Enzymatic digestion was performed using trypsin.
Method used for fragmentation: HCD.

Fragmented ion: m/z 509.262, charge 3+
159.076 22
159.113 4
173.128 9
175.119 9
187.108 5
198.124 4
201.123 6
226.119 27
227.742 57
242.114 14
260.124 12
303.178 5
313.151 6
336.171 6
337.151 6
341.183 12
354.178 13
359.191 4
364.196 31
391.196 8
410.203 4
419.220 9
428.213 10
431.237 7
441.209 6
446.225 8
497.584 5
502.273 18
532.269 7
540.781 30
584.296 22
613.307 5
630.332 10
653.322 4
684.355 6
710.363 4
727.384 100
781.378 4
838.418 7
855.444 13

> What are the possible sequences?
SATVSPQQPQAQQR
Confidence in the match: almost certain

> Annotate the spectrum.
159.076 b2
159.113 internal-VS-CO
173.128 internal-TV-CO
175.119 y1
187.108 internal-VS
198.124 internal-PQ-CO
201.123 internal-TV
226.119 internal-PQ
242.114 b3-H2O
260.124 b3
303.178 y2
313.151 internal-SPQ
341.183 b4-H2O
354.178 internal-PQQ
359.191 b4
364.196 y6 2+
428.213 b5-H2O
431.237 y3
441.209 internal-SPQQ
446.225 b5
502.273 y4
532.269 y9-NH3 2+
540.781 y9 2+
584.296 y10 2+
613.307 y5-NH3
630.332 y5
653.322 b7-H2O
684.355 y12 2+
710.363 y6-NH3
727.384 y6
781.378 b8-H2O
838.418 y7-NH3
855.444 y7

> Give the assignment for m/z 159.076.
m/z: 159.076 | Ion: b2 | Description: the first 2 residues (SA), charge 1+